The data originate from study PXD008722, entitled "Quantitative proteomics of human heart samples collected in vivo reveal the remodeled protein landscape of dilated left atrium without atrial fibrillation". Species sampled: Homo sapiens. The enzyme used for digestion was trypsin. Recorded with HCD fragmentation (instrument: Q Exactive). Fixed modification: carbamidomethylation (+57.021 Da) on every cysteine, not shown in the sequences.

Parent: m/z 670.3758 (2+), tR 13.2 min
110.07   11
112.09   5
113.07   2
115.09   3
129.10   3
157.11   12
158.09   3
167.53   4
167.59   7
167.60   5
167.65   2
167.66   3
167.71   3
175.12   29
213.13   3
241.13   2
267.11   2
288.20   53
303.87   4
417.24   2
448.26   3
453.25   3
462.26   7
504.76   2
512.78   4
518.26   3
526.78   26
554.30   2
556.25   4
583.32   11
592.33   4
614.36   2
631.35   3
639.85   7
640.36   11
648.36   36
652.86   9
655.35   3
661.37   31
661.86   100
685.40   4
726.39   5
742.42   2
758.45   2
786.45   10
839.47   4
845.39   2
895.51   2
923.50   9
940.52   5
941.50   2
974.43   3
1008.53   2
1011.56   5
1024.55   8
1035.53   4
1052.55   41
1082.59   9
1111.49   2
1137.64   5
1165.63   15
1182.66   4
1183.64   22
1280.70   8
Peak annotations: imm H 110.07 | imm R-NH3 112.09 | y1-H2O 157.11 | y1-NH3 158.09 | y1 175.12 | b2-NH3 241.13 | internal HE 267.11 | y2 288.20 | y3 417.24 | b9-H2O 2+ 453.25 | b9 2+ 462.26 | b10-NH3 2+ 518.26 | b10 2+ 526.78 | y4 554.30 | b11 2+ 583.32 | y11 2+ 592.33 | b6 614.36 | y5 655.35 | parent-H2O 2+ 661.37 | parent-NH3 2+ 661.86 | b7 685.40 | y6 726.39 | a8 758.45 | b8 786.45 | y7 839.47 | a9 895.51 | b9 923.50 | y8 940.52 | y9 1011.56 | a10 1024.55 | b10-NH3 1035.53 | b10 1052.55 | y10 1082.59 | a11 1137.64 | b11 1165.63 | y11 1183.64
Hits:
1) RTAATLATHELR | 99%
Explained intensity: 76%
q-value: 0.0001
Protein: Leucine-rich repeat-containing protein 47 (LRRC47, Q8N1G4)
Species: Homo sapiens
Order not fixed by the main ion series: none